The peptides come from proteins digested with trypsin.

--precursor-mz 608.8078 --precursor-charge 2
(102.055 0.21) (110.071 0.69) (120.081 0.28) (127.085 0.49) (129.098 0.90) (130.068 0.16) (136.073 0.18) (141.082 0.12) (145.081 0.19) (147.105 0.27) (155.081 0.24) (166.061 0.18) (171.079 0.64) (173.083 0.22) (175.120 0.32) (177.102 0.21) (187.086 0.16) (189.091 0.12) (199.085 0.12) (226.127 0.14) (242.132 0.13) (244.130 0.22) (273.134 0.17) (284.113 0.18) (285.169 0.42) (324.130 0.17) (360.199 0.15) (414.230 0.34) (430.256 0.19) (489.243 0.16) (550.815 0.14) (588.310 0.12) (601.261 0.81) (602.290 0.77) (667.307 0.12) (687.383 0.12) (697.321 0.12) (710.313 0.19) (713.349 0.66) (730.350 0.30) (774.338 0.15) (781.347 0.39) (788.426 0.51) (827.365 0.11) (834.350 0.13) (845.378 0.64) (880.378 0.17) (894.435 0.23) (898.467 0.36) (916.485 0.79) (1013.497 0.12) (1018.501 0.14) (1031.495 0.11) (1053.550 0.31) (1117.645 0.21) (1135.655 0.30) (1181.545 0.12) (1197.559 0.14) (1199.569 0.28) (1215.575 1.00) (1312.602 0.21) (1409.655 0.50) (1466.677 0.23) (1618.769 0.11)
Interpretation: YHQTVLDNAR (near certain, 99%)
Mods: none; Chemical formula: C52H81N17O17; Monoisotopic mass: 1215.5996 Da; Precursor error: +1.2 ppm; Intensity explained: 20%; Bonds covered: 7 of 9; Observed mass: 1215.601 Da; Cleavage: one end was not made by the enzyme; Order not fixed by the main ion series: L6-D7, N8-A9
Annotated peaks: imm H = 110.071, imm Y = 136.073, y1 = 175.120, a2 = 273.134, y3 = 360.199, y5 = 588.310, y6 = 687.383, y7 = 788.426, y8-H2O = 898.467, y8 = 916.485, y9 = 1053.550